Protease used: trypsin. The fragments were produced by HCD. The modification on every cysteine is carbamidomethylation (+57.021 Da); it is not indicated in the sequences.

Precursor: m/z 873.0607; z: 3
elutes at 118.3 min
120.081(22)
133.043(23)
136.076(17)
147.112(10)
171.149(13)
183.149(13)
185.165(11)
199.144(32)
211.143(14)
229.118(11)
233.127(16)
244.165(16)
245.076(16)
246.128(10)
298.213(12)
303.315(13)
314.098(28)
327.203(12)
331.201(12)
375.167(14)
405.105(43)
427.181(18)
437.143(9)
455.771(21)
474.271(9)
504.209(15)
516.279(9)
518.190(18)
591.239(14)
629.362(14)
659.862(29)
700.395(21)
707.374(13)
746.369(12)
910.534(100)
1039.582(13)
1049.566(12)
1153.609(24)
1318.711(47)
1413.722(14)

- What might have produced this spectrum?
  DECIYCFESPYNEPLALNASPK (prob. 0.99)

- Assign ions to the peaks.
  120.081	Imm-F
133.043	Imm-C(cam)
136.076	Imm-Y
147.112	y1
183.149	PL-CO internal
211.143	PL internal
244.165	y2
245.076	b2
298.213	LAL internal
331.201	y3
375.167	PYN internal
405.105	b3
455.771	y9²⁺
504.209	PYNE internal
516.279	y5
518.190	b4
629.362	y6
700.395	y7
707.374	y13²⁺
910.534	y9
1039.582	y10
1153.609	y11
1413.722	y13

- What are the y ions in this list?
  y1, y2, y3, y5, y6, y7, y9, y10, y11 and y13.

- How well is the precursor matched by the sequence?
  m/z calculated: 873.0577. Resulting error: +3.4 ppm.

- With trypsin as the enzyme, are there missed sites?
  No missed sites.